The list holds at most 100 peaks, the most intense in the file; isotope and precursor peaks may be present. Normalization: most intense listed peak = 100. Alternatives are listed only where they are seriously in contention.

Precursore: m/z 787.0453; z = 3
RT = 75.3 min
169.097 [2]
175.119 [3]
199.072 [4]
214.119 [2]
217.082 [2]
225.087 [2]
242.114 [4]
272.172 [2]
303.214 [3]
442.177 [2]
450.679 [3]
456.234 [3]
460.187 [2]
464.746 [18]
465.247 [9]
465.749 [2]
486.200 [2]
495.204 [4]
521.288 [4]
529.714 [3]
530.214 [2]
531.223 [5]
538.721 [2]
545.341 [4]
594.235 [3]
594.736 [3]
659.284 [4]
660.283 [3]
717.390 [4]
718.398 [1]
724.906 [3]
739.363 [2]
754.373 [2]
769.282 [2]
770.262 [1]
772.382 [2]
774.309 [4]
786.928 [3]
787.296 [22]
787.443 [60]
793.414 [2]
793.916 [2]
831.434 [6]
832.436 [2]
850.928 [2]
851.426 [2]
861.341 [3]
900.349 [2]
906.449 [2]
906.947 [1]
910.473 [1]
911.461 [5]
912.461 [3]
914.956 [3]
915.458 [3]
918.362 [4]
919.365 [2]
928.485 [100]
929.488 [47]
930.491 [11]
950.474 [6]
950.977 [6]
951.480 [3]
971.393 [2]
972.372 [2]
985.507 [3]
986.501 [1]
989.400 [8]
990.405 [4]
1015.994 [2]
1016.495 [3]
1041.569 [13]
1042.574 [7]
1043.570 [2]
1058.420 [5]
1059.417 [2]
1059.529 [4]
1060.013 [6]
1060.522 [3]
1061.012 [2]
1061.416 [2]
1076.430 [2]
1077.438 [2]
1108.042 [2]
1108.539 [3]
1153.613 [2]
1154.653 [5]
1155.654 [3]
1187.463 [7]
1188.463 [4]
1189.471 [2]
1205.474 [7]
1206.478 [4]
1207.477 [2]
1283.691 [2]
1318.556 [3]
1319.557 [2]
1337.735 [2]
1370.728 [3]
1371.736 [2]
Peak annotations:
- y1+, 175.119
- y2+, 303.214
- y4+, 545.341
- y6+, 717.390
- y7+, 831.434
- y8+, 928.485
- y8++, 464.746
- y9+, 1041.569
- y9++, 521.288
- y10+, 1154.653
- y11+, 1283.691
- y12+, 1370.728
- y15++, 793.414
- y16++, 850.928
- y17++, 914.956
- y18++, 950.474
- y19++, 1015.994
- y21++, 1108.042
- b2+, 242.114
- b4+, 460.187
- b5+, 531.223
- b6+, 659.284
- b7+, 774.309
- b8+, 861.341
- b9+, 918.362
- b10+, 989.400
- b11+, 1076.430
- b12+, 1205.474
- b13+, 1318.556
- y8-H2O+, 910.473
- y8-NH3+, 911.461
- y8-NH3++, 456.234
- y17-NH3++, 906.449
- b4-H2O+, 442.177
- b9-H2O+, 900.349
- b10-H2O+, 971.393
- b10-NH3+, 972.372
- b11-H2O+, 1058.420
- b12-H2O+, 1187.463
- a2+, 214.119
- int. SE-H2O, 199.072
- int. SE, 217.082
- y8++ M+1, 465.247
- y8++ M+2, 465.749
- b6+ M+1, 660.283
- y6+ M+1, 718.398
- y15++ M+1, 793.916
- y7+ M+1, 832.436
- y16++ M+1, 851.426
- y17-NH3++ M+1, 906.947
- y8-NH3+ M+1, 912.461
- y17++ M+1, 915.458
- b9+ M+1, 919.365
- y8+ M+1, 929.488
- y8+ M+2, 930.491
- y18++ M+1, 950.977
- y18++ M+2, 951.480
- b10+ M+1, 990.405
- y19++ M+1, 1016.495
- y9+ M+1, 1042.574
- y9+ M+2, 1043.570
- b11-H2O+ M+1, 1059.417
- b11+ M+1, 1077.438
- y21++ M+1, 1108.539
- y10+ M+1, 1155.654
- b12-H2O+ M+1, 1188.463
- b12-H2O+ M+2, 1189.471
- b12+ M+1, 1206.478
- b12+ M+2, 1207.477
- b13+ M+1, 1319.557
- y12+ M+1, 1371.736
Peptide candidates:
- (cam)-SPSMAQDSGASELLPNGDLEKR: 0.90
Modifications: carbamidomethylation on the N-terminus
Formula: C96H159N29O38S
Calculated mass: 2358.1122 Da
Bonds covered: 19 of 21
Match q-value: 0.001
From protein: DNA (cytosine-5)-methyltransferase 3A (DNMT3A, Q9Y6K1)
Protein positions: 75-96
Taxon: Homo sapiens
Order not fixed by the main ion series: G17-D18, L19-E20

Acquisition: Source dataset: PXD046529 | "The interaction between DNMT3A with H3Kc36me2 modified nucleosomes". Species of origin: Homo sapiens. The protein sample was treated with trypsin for digestion. The peptides were measured on Orbitrap Fusion Lumos.